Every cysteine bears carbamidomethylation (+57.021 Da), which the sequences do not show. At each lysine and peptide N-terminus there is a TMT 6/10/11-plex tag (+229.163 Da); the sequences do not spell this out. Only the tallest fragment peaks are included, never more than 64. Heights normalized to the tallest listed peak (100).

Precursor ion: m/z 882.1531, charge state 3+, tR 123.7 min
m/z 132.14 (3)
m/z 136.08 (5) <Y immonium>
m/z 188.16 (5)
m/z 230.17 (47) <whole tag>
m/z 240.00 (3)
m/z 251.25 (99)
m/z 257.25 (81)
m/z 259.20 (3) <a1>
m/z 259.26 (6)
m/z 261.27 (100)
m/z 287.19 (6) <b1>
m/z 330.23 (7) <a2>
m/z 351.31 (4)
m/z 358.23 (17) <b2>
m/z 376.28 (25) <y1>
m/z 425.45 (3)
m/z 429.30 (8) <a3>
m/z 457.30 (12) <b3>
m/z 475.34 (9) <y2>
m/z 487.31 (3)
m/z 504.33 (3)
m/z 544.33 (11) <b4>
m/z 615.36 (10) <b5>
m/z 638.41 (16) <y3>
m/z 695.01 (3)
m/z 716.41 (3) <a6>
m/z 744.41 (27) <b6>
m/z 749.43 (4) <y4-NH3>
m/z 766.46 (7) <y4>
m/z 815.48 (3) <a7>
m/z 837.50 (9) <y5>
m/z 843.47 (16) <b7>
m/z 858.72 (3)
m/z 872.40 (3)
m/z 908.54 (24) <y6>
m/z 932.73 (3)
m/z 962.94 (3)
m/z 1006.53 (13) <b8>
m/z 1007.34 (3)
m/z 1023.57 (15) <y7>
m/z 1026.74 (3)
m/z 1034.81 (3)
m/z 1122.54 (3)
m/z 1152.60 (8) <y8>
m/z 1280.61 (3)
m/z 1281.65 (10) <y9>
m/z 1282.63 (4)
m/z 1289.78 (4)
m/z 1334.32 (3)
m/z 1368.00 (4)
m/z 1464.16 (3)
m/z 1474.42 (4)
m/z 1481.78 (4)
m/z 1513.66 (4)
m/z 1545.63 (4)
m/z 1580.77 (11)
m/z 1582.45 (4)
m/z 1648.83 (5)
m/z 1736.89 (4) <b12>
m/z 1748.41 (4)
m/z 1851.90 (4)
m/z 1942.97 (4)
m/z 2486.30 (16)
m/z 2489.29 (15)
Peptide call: GAVSAEVYKEEDAAQYVK, 0.99
Modifications: only the fixed ones | Monoisotopic mass: 2643.4364 Da | Intensity explained: 42% | Bonds covered: 17 of 17 | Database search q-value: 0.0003 | Species: Mytilus galloprovincialis | Order not shown by the fragments: none

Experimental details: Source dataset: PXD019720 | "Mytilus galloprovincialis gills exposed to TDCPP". Sample from Mytilus galloprovincialis. Conditions of this sample: run type: fraction series; material: gills; mixed conditions: control, solvent control (acetone) and TDCPP 10 µg/L at 7 and 28 days; extract: high pH reversed-phase peptide fraction; fraction: fraction 4. Enzymatic digestion was performed using trypsin. Spectra from LTQ Orbitrap Elite.